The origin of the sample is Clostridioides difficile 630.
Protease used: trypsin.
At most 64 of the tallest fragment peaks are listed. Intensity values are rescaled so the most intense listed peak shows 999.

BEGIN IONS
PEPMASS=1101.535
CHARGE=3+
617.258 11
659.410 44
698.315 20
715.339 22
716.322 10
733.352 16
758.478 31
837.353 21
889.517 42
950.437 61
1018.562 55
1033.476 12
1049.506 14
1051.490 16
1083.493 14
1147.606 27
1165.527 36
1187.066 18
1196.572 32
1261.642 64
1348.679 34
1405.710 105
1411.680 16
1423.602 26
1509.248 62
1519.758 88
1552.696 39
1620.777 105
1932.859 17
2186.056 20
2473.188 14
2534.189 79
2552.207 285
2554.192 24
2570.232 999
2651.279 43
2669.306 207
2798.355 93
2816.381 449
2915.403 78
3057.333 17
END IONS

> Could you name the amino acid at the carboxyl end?
The residue is lysine (K).

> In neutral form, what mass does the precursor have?
It comes to 3301.583 Da, via (m/z − 1.00728) × 3.

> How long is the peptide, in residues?
It contains 30 residues.

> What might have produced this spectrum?
NGDTVFVPTGEWHEITNGSNEEMVAVQITK
Match probability: 99%

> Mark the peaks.
659.410: y6
758.478: y7
889.517: y8
1018.562: y9
1147.606: y10
1261.642: y11
1348.679: y12
1405.710: y13
1519.758: y14
1620.777: y15
2186.056: y19
2473.188: y22
2570.232: y23
2669.306: y24
2816.381: y25
2915.403: y26
733.352: b7
2552.207: y23-H2O
2651.279: y24-H2O
2798.355: y25-H2O
617.258: b6-NH3
715.339: b7-H2O
716.322: b7-NH3
1423.602: b13-NH3
1552.696: b14-NH3

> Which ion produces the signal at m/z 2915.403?
It is y26 at m/z 2915.403: the last 26 residues (VFVPTGEWHEITNGSNEEMVAVQITK), charge 1+.

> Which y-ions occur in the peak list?
y6, y7, y8, y9, y10, y11, y12, y13, y14, y15, y19, y22, y23, y24, y25 and y26.

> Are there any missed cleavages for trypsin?
Zero.

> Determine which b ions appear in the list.
b7.